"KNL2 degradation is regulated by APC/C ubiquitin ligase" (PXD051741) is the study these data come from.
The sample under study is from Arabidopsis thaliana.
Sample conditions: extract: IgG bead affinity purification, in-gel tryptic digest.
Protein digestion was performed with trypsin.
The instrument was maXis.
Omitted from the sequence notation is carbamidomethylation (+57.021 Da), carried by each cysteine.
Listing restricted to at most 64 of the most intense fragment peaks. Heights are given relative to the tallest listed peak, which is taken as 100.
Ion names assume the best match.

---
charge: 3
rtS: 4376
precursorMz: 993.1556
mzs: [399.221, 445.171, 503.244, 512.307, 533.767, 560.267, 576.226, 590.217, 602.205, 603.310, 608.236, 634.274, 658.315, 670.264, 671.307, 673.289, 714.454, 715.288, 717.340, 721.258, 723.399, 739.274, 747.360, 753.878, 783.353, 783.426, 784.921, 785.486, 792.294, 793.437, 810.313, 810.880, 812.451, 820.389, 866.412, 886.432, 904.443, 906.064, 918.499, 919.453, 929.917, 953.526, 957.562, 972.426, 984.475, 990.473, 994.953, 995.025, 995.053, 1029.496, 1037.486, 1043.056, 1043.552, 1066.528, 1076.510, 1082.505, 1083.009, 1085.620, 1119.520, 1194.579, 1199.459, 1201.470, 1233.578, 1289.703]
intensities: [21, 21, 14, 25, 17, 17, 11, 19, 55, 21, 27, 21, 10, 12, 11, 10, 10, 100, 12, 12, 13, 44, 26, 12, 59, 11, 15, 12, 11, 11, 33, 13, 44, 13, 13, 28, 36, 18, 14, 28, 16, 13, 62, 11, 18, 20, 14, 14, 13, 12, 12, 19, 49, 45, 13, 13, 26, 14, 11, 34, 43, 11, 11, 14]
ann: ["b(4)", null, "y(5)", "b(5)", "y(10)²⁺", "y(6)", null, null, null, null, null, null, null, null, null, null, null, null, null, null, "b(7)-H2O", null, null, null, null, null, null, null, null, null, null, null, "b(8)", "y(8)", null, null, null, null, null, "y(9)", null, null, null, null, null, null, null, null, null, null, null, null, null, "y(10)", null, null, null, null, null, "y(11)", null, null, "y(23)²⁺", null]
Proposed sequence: GIDLIQTAGPDLM(+15.99)VDDIQFVM(+15.99)LGSGDPK, probability 90%
Monoisotopic mass: 2976.4460 Da | Matched intensity: 20% | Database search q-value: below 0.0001 | Precursor neutral mass: 2976.445 Da